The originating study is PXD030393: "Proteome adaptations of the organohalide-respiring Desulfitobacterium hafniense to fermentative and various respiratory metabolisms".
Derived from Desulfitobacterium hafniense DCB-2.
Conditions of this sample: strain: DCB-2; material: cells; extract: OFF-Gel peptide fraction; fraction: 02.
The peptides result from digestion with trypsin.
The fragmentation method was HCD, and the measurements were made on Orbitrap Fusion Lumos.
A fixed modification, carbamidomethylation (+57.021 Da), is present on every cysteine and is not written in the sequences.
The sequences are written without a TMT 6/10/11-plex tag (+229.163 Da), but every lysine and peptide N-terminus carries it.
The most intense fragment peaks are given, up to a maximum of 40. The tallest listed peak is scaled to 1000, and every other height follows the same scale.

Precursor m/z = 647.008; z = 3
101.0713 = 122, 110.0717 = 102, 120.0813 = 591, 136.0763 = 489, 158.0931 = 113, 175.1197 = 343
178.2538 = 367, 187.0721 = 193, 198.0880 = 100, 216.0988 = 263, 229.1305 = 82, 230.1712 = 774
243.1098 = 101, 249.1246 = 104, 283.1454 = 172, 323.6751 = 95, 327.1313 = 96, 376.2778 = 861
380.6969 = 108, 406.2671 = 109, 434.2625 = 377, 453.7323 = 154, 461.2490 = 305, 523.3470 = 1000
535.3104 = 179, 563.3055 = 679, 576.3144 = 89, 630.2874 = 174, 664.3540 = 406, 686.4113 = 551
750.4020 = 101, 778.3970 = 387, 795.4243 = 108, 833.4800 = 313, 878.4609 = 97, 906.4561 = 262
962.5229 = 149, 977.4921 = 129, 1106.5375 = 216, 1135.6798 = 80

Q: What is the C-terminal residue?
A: K, that is, lysine.

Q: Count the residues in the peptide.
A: 12 residues long.

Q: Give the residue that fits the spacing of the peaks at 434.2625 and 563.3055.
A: Observed 129.0430, residue mass 129.0426, matched to glutamate (E).

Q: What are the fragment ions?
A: imm Q = 101.0713 | imm F = 120.0813 | imm Y = 136.0763 | TN-H2O internal = 198.0880 | TN internal = 216.0988 | cleaved tag = 230.1712 | NQ internal = 243.1098 | y1 = 376.2778 | a2 = 406.2671 | b2 = 434.2625 | y2 = 523.3470 | a3 = 535.3104 | b3 = 563.3055 | b4 = 664.3540 | y3 = 686.4113 | a5 = 750.4020 | b5 = 778.3970 | y4 = 833.4800 | a6 = 878.4609 | b6 = 906.4561 | y5 = 962.5229 | b7 = 977.4921 | b8 = 1106.5375

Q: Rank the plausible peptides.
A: GFETNQAEFYFK, 99%

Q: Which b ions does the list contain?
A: b2, b3, b4, b5, b6, b7 and b8.